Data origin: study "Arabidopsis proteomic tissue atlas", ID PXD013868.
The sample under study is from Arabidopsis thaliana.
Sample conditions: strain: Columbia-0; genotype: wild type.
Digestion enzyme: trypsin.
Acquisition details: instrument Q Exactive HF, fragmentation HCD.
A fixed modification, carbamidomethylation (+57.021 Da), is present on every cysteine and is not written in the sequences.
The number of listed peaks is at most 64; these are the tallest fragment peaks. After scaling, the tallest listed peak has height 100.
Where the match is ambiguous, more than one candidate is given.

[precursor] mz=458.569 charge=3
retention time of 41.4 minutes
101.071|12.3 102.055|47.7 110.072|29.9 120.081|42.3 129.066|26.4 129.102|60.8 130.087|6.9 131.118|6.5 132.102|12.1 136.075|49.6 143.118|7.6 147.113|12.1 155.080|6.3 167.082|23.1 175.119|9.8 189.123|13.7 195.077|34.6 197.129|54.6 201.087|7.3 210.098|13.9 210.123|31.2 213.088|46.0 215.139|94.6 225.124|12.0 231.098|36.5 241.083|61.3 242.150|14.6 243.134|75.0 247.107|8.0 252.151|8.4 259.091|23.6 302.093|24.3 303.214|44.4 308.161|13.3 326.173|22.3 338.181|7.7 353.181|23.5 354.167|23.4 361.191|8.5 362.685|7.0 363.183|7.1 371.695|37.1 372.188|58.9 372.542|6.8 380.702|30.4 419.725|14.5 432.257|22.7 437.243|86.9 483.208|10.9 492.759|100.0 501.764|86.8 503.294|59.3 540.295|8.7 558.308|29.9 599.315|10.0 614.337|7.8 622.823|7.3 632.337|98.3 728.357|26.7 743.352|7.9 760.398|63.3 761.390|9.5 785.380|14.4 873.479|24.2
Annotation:
  147.113 y1 +K
  303.214 y2 +R
  432.257 y3 +E
  503.294 y4 +A
  252.151 y4++
  632.337 y5 +E
  760.398 y6 +Q
  380.702 y6++
  873.479 y7 +L
  437.243 y7++
  501.764 y8++ +E
  558.308 y9++ +I
  372.542 y9+++
  622.823 y10++ +E
  259.091 b2 +EE
  129.102 y1-H2O
  130.087 y1-NH3
  308.161 y5-NH3++
  371.695 y6-H2O++
  372.188 y6-NH3++
  492.759 y8-H2O++
  241.083 b2-H2O
  354.167 b3-H2O
  483.208 b4-H2O
  102.055 a1
  231.098 a2
  201.087 EA internal
  215.139 EI-CO internal
  225.124 EI-H2O internal
  242.150 LQ internal
  243.134 EI internal
  101.071 immonium Q
Interpretation: EEIELQEAERK (0.99)
Formula: C57H96N16O23
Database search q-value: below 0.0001
Measured neutral mass: 1372.685 Da
Stretches of unproven order: none